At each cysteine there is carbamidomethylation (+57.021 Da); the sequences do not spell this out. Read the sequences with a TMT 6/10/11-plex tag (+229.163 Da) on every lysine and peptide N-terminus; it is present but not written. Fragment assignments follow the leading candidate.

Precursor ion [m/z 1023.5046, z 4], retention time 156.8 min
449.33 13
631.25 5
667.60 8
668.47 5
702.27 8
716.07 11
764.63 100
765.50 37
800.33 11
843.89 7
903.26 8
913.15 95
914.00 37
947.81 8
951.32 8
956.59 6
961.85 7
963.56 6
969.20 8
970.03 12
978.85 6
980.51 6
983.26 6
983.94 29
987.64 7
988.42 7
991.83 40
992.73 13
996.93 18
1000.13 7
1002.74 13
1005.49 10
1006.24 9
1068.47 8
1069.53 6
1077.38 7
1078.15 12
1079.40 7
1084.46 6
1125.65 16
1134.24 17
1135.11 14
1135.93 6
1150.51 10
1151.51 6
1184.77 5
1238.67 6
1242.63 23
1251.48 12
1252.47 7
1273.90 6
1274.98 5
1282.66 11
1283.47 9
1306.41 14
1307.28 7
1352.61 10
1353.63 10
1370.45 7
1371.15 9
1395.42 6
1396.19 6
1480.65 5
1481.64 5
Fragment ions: y14^2 = 764.63; y17^2 = 913.15; y23^2 = 1242.63; b18^2 = 1134.24; y24^2 = 1306.41; y8^2 = 449.33; b9 = 1251.48; y18^2 = 970.03; y7 = 800.33; y13^2 = 716.07; b21^2 = 1282.66; b8 = 1150.51; b10 = 1352.61; b10 iso1 = 1353.63; b17-18^2 or y20-18^2 = 1068.47; y12^2 = 667.60; b4 = 702.27; b9 iso1 = 1252.47; b7 = 1079.40; b8 iso1 = 1151.51; b11 = 1480.65; b11 iso1 = 1481.64; y22^2 = 1184.77
Best hit: QNTETM(+15.99)EATTQQDVDTDLPEAPPPPLEPAVMARPR
Confidence in the match: 0.98
Bond coverage: 15 of 34
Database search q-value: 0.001
From protein: Cell cycle and apoptosis regulator protein 2 (Ccar2, Q8VDP4)
Measured neutral mass: 4089.989 Da

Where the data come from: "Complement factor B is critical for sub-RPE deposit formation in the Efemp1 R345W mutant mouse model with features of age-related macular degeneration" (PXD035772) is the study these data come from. Derived from Mus musculus. Whole eyes minus lens; reduction, alkylation, ethanol-chloroform precipitation, trypsin digestion, TMT11 labelling, pooled, high-pH reversed-phase fractionation into 12 fractions, SPS-MS3 on Orbitrap Fusion Lumos. Proteolysis was carried out with trypsin. How were the spectra acquired? On Orbitrap Fusion Lumos, using CID. Fragments were measured at unit resolution, so match them within 0.5 m/z.